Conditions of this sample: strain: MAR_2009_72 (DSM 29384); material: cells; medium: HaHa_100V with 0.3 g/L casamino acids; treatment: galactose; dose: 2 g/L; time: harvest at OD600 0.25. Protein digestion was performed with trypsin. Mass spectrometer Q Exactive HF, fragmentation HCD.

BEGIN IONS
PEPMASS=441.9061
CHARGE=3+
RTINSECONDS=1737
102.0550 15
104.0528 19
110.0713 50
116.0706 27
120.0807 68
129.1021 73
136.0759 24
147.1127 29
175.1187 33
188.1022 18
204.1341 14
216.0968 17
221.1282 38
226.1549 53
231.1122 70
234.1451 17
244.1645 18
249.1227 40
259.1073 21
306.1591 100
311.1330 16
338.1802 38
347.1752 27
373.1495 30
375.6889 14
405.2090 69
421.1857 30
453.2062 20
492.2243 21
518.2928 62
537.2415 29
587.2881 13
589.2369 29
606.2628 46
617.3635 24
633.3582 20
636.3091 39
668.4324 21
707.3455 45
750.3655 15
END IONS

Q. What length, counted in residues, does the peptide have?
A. It contains 13 residues.

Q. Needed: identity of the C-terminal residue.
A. K, lysine.

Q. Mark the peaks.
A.
m/z 147.1127: y1 +K
m/z 234.1451: y2 +S
m/z 405.2090: y4 +GN
m/z 518.2928: y5 +L
m/z 617.3635: y6 +V
m/z 537.2415: b5
m/z 636.3091: b6 +V
m/z 707.3455: b7 +A
m/z 129.1021: y1-H2O
m/z 110.0713: imm(H)

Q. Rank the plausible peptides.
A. NVHADVAVLGNSK
Confidence in the match: 99%
Alternative assignments: -

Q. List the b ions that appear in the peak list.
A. b5, b6 and b7.

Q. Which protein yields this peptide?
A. Acetolactate synthase (SAMN05192540_2741, A0A1H4R287, Maribacter dokdonensis), residues 327 to 339 (other genes whose proteins hold it: 2).